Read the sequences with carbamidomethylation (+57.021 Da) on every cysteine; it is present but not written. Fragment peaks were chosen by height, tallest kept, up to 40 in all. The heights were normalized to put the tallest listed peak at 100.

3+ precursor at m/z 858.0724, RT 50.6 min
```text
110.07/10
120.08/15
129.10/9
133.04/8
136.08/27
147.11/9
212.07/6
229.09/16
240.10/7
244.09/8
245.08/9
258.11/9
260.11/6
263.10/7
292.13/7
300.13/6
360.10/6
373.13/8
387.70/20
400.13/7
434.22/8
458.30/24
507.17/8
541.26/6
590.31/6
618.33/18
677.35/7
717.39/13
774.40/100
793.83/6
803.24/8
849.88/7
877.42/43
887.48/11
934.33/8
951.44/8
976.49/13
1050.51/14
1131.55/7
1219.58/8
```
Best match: NNAGFPHNVVFDEDEIPSGVEASK, 90%
Modifications: none
Mass error: +3.0 ppm
Share of listed intensity explained: 55%
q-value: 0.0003
Observed mass: 2571.195 Da
Residues whose order the peaks leave open: G4-V9, F11-E13, D14-E15, G19-V20, E21-S23
Explained peaks: y8+ = 774.40, y8++ = 387.70, b2+ = 229.09, F immonium = 120.08, b10+ = 1050.51, y9+ = 887.48, H immonium = 110.07, y1+ = 147.11, int(DE) = 245.08, y1-H2O+ = 129.10, y4+ = 434.22, b9+ = 951.44, int(FDED) = 507.17, int(FD) = 263.10, y11+ = 1131.55, y7+ = 677.35, y6+ = 590.31, b3+ = 300.13, b2-NH3+ = 212.07, int(PSGVEA) = 541.26, int(DED) = 360.10
Probable co-eluting peptide: EQCCNELYQEDQVCVCPTLK (3+, m/z 858.36): b2+ = 258.11, y4+ = 458.30, y5+ = 618.33, y6+ = 717.39, y7+ = 877.42, b7+ = 934.33, y8+ = 976.49, y10+ = 1219.58

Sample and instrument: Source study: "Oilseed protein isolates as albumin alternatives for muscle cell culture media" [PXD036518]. Experimental condition: organism: Brassica napus; material: rapeseed protein isolate; extract: alkaline extraction, acid precipitation, soluble at pH 7.2, ultrafiltration 3 kDa. The enzyme used for digestion was trypsin. The instrument was Orbitrap Exploris 480, and the fragmentation method was HCD.